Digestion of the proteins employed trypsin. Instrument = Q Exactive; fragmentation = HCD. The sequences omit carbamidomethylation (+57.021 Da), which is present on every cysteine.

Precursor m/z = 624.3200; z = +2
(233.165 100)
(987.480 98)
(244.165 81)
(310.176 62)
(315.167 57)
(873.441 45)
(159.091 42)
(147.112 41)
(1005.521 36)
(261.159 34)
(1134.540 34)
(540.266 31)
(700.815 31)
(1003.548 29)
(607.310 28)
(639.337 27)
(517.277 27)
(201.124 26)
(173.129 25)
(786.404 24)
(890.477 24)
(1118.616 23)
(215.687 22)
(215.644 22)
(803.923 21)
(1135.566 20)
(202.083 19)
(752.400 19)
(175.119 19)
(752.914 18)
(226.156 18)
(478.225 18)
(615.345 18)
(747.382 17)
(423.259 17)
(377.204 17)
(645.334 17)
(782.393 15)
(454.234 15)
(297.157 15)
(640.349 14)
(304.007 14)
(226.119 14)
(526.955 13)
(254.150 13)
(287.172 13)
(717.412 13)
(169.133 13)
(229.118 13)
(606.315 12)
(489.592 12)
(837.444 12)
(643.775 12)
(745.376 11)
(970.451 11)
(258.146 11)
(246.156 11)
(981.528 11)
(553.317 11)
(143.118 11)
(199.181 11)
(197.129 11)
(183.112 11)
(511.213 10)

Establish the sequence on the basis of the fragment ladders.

The precursor's neutral mass is 1246.625 Da, given m/z 624.3200 and charge 2+.

y series, C-terminal residue first, counted from water plus a proton (19.018):
y1 147.112: +128.094 = K
y3 377.204: +230.092 = a gap, perhaps E + T, or M + V
y4 540.266: +163.062 = Y
y5 639.337: +99.071 = V
y6 786.404: +147.067 = F
y7 873.441: +87.037 = S
y8 987.480: +114.039 = N
y9 1134.540: +147.060 = F
Step from the last y ion to MH+: 113.09 = L/I

What the steps support is LFNSFVY[gap 230.092]K; they leave the rest open. L = Leu or Ile.

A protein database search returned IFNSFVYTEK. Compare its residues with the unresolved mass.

230.092 Da is TE, whose residues add up to 230.090.
The whole peptide comes to 1246.623 Da, against 1246.625 measured.

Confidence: 0.99
Identified fragments: 147.112 y1 | 377.204 y3 | 540.266 y4 | 639.337 y5 | 786.404 y6 | 873.441 y7 | 987.480 y8 | 1134.540 y9 | 261.159 b2 | 258.146 y2-H2O | 970.451 y8-NH3 | 233.165 a2